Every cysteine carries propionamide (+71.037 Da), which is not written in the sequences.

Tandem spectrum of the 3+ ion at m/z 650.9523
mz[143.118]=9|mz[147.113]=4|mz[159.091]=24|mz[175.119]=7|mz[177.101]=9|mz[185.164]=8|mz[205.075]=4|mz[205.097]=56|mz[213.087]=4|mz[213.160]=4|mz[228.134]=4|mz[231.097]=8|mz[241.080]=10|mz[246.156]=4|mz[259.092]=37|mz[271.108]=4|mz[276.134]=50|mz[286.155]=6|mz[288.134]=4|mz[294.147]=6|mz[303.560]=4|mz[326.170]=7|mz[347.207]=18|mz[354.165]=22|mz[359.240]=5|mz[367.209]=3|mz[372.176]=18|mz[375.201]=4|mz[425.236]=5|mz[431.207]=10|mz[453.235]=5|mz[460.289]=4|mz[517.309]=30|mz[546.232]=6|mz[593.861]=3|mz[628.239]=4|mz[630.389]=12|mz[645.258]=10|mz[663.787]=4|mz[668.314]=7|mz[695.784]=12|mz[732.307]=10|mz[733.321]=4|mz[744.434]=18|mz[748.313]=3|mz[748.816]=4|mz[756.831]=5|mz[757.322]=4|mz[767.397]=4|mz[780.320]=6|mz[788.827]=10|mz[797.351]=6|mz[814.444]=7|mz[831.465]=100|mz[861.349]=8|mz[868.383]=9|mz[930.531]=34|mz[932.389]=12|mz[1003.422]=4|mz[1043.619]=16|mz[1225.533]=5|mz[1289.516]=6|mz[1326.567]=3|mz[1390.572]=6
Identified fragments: y1 147.113 | immonium W 159.091 | a2 177.101 | b2 205.097 | int(GAV) 228.134 | b3 276.134 | y2 294.147 | a4 347.207 | y3-CH4SO 367.209 | b4 375.201 | y3 431.207 | y4 546.232 | y11²⁺ 645.258 | y12-CH4SO²⁺ 663.787 | y5-CH4SO 668.314 | y12²⁺ 695.784 | y5 732.307 | y13-CH4SO²⁺ 756.831 | y13-NH3²⁺ 780.320 | y13²⁺ 788.827 | y6-CH4SO 797.351 | y6 861.349 | y7 932.389 | y8 1003.422 | y11 1289.516 | y12-CH4SO 1326.567 | y12 1390.572
Peptide call: FGAVWTGDNAAEWDHM(+15.99)K
Reliability: firm
Chemical formula: C87H119N23O27S | Theoretical neutral mass: 1949.8366 Da | Matched intensity: 41% | Bond coverage: 13 of 16 | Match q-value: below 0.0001 | Organism: Bos taurus | Residues whose order the peaks leave open: F1-G2, G7-N9
Probably mixed in: EELVSNLGTIAR, charge 2, m/z 651.36; its peaks: y1 175.119 | y2 246.156 | b2 259.092 | y3 359.240 | b3 372.176 | y4 460.289 | y5 517.309 | y6 630.389 | y7 744.434 | y8 831.465 | y9 930.531 | y10 1043.619

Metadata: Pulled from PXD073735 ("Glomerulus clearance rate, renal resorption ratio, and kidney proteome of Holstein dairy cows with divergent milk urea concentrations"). Biological source: Bos taurus. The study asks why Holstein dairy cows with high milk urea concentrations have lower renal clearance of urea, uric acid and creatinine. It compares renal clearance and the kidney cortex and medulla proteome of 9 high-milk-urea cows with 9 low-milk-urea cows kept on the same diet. Experimental condition: strain: German Holstein; material: kidney cortex and medulla; medium: total mixed ration, 15% crude protein. Digest: trypsin. MS instrument: Q Exactive HF.